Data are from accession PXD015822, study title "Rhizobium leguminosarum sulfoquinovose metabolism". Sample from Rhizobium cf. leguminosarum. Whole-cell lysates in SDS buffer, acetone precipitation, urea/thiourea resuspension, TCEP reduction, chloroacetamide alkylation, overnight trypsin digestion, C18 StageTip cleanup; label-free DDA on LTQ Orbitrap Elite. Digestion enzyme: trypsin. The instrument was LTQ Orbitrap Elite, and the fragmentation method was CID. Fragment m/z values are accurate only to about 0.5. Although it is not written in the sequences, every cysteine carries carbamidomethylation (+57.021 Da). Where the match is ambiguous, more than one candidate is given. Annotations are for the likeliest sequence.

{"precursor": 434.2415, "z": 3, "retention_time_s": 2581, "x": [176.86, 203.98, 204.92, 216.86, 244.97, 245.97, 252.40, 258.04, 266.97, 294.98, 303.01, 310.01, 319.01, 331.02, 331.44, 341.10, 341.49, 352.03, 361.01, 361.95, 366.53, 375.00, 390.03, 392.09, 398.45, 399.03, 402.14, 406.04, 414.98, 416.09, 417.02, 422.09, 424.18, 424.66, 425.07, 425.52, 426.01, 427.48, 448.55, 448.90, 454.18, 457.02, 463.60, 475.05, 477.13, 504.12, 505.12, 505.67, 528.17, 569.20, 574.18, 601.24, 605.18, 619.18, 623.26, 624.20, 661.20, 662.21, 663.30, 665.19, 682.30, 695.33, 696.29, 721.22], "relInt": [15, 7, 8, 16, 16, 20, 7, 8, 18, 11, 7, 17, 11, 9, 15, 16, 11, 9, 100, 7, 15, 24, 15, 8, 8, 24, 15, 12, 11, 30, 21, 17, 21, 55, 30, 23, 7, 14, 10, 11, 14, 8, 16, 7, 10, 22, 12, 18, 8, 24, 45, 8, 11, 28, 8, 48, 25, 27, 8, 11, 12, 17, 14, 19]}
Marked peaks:
245.97 y2
375.00 y3
504.12 y4
252.40 y4++
619.18 y5
310.01 y5++
366.53 y6++
424.66 y7++
341.10 b3
454.18 b4
569.20 b5
682.30 b6
341.49 b6++
399.03 b7++
463.60 b8++
528.17 b9++
Possible sequences:
1. KIVIDLDEEAR | 0.99
PTMs: none | Theoretical neutral mass: 1299.7034 Da | Mass error: -0.6 ppm | Matched intensity: 28% | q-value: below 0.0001 | Neutral mass: 1299.703 Da | Residues the ladder does not order: K1-V3, A10-R11